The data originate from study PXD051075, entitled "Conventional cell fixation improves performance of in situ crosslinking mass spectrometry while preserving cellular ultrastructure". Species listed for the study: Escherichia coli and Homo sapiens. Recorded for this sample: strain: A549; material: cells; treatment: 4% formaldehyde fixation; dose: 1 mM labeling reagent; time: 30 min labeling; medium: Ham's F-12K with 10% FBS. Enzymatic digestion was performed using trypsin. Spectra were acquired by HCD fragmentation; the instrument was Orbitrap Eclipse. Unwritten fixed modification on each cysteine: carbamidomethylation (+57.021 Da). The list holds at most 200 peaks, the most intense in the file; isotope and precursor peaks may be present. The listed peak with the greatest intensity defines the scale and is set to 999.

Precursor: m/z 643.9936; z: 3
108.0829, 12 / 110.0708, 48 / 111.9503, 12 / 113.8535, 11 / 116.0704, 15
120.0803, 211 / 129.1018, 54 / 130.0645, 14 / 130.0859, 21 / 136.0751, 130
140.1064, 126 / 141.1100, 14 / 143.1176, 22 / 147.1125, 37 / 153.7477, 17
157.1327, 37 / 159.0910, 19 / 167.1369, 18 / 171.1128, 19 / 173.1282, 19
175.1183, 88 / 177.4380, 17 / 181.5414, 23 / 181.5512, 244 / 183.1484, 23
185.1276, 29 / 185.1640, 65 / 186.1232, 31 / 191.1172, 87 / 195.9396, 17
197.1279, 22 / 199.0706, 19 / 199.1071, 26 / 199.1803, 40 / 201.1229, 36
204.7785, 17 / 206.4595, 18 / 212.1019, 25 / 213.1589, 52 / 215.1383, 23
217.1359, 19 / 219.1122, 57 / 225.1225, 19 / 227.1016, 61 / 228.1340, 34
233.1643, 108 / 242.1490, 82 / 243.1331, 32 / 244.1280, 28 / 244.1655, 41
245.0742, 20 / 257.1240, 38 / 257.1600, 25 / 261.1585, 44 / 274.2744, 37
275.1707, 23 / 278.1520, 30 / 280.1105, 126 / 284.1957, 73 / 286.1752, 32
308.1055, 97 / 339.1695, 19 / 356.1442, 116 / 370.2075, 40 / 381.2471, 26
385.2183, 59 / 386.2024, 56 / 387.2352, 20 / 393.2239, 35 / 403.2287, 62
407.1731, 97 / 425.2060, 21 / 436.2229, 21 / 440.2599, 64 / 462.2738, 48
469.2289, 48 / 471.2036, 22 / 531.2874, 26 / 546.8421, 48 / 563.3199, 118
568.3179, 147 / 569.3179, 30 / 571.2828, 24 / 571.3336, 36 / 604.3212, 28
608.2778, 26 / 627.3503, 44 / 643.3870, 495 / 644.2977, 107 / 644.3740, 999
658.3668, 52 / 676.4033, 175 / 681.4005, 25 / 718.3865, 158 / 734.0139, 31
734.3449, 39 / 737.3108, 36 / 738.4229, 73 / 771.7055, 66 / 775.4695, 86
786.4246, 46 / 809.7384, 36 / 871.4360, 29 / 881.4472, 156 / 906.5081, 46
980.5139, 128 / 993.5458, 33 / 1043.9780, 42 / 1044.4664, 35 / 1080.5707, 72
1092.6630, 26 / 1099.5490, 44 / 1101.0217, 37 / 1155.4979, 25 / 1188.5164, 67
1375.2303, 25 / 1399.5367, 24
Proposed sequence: AFYPEEISSMVLTK(+56.03)MK
Posterior probability: 90%
Alternatives: n/a
Formula: C88H140N18O26S2
Error: -2.0 ppm
Matched intensity: 20%
Protein match: Heat shock 70 kDa protein 1A (HSPA1A, P0DMV8)
Position in protein: 113-128
Order not fixed by the main ion series: A1-F2, Y3-E5
Annotation:
| m/z | ion |
|---|---|
| 147.11 | y1 |
| 278.15 | y2 |
| 462.27 | y3 |
| 563.32 | y4 |
| 676.40 | y5 |
| 775.47 | y6 |
| 906.51 | y7 |
| 993.55 | y8 |
| 1080.57 | y9 |
| 219.11 | b2 |
| 608.28 | b5 |
| 737.31 | b6 |
| 1155.50 | b10 |
| 129.10 | y1-H2O |
| 130.09 | y1-NH3 |
| 191.12 | a2 |
| 356.14 | internal-PEE |
| 469.23 | internal-PEEI |
| 120.08 | Imm-F |
| 136.08 | Imm-Y |